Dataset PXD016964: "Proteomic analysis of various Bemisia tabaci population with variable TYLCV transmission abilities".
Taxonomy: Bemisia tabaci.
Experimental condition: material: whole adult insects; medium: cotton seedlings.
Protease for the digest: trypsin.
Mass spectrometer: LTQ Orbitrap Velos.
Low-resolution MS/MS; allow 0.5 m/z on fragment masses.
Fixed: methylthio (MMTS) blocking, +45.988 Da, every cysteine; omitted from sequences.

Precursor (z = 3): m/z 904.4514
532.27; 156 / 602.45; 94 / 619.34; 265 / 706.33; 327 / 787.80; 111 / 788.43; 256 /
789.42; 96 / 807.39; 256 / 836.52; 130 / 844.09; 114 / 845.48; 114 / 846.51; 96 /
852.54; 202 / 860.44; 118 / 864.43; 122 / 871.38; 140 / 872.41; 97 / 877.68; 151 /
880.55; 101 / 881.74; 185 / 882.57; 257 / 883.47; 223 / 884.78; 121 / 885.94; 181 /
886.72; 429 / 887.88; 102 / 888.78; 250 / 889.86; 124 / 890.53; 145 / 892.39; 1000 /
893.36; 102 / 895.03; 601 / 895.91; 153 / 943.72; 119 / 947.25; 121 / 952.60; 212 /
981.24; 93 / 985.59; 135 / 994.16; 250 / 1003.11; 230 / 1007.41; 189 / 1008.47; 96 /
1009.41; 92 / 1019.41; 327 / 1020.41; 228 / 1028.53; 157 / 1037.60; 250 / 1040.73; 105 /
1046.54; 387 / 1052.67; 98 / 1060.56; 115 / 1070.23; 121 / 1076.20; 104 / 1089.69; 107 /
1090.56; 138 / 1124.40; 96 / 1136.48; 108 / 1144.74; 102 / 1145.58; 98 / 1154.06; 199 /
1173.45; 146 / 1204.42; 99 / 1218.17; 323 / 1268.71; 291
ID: RLEFWQSLIDAQSEVTTSSQQTR picked at isotope +1 - very likely, 90%
Modified residues: none; Formula: C116H184N34O41; Calculated monoisotopic mass: 2709.3358 Da; Backbone bonds with an ion: 11 of 22; Source protein: Carboxylic ester hydrolase (BEMITA_LOCUS12924, A0A9P0AJY5); Position in protein: 552-574; Precursor neutral mass: 2710.332 Da (M+1 peak)
Annotation: 532.27 (y4); 619.34 (y5); 706.33 (y6); 787.80 (b13^2); 807.39 (y7); 852.54 (b14^2); 860.44 (b6); 882.57 (y16^2); 952.60 (b16^2); 1003.11 (b17^2); 1007.41 (y9); 1008.47 (y9 M+1); 1046.54 (b18^2); 1060.56 (b8); 1136.48 (y10); 1154.06 (b20^2); 1218.17 (b21^2); 1268.71 (b22^2 or y22-H2O^2)